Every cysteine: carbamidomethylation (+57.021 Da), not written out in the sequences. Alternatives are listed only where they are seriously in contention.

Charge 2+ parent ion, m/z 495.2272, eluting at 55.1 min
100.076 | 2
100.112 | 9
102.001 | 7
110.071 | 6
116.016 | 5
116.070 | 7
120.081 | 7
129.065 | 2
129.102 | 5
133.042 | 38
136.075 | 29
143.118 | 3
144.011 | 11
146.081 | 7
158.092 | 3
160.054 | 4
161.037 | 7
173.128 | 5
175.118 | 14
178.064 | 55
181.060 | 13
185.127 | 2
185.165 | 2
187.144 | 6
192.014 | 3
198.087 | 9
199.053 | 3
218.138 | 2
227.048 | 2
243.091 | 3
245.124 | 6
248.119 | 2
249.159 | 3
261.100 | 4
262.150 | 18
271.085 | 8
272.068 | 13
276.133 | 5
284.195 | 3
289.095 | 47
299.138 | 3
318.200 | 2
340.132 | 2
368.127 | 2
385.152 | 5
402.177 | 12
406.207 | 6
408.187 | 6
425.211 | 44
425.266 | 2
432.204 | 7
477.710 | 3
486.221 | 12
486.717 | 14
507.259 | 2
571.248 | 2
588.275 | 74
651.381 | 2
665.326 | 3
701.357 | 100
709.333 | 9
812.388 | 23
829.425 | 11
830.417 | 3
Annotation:
mz,ion
701.36,y5
588.28,y4
289.10,b2
425.21,y3
133.04,a1
136.08,immonium Y
812.39,y6-NH3
262.15,y2
486.72,parent-NH3++
175.12,y1
272.07,b2-NH3
402.18,b3
486.22,parent-H2O++
271.09,b2-H2O
245.12,y2-NH3
408.19,y3-NH3
406.21,y6-H2O++
385.15,b3-NH3
261.10,a2
158.09,y1-NH3
571.25,y4-NH3
Peptide: CQLYYSR - 99%
Modifications: only the fixed ones
Monoisotopic mass: 988.4437 Da
Matched intensity: 66%
Bond coverage: 5 of 6
Organism: Homo sapiens
Stretches of unproven order: C1-Q2

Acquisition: The biological source of the sample is Homo sapiens. Conditions of this sample: material: cultured cells; method: SILAC triplex (light, medium, heavy), Q Exactive HCD DDA; mixed cell types: embryonic stem cells, embryonic stem cell-derived MSC, bone marrow-derived MSC; extract: cytosolic protein fraction; fraction: 10. Proteins were proteolysed with trypsin. Fragmentation type: HCD.